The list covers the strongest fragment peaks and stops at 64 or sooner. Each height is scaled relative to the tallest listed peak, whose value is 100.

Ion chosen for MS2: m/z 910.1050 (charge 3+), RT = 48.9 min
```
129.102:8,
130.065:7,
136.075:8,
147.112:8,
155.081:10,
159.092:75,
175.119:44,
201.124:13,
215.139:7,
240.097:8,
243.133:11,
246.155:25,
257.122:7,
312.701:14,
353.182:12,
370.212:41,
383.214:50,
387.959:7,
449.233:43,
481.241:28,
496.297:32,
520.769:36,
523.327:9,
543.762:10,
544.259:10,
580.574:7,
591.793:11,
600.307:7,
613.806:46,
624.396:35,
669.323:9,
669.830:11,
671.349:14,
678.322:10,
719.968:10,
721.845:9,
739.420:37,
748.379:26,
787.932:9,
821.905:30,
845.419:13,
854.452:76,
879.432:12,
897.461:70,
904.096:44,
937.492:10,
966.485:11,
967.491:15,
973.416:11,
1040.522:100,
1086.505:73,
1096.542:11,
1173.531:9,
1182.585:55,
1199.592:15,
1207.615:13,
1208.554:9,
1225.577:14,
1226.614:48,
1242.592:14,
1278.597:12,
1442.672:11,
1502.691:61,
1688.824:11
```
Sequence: LEEDRQSLDLSSEWWDDKLHAR (firm)
Monoisotopic mass: 2727.2889 Da
Bond coverage: 15 of 21
Protein match: Breast cancer metastasis-suppressor 1 (BRMS1, Q9HCU9)
Residues: 167-188
Protein's organism: Homo sapiens
Ion assignments:
159.092 → imm. W
175.119 → y1
201.124 → internal SL
215.139 → a2
243.133 → b2
246.155 → y2
312.701 → y5 2+
370.212 → y6 2+
383.214 → y3
496.297 → y4
520.769 → y8 2+
543.762 → b9 2+
544.259 → b9 2+ isotope
591.793 → b10-NH3 2+
600.307 → b10 2+
613.806 → y9 2+
624.396 → y5
669.323 → y10-H2O 2+
669.830 → y10-H2O 2+ isotope
678.322 → y10 2+
721.845 → y11 2+
739.420 → y6
821.905 → y13 2+
854.452 → y7
879.432 → y14 2+
904.096 → p-H2O 3+
1040.522 → y8
1086.505 → b9
1173.531 → b19 2+
1182.585 → b10-NH3
1199.592 → b10
1226.614 → y9
1442.672 → y11
1502.691 → b13

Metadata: The material is from Homo sapiens. Digestion enzyme: trypsin. The technique used to fragment the peptides was HCD.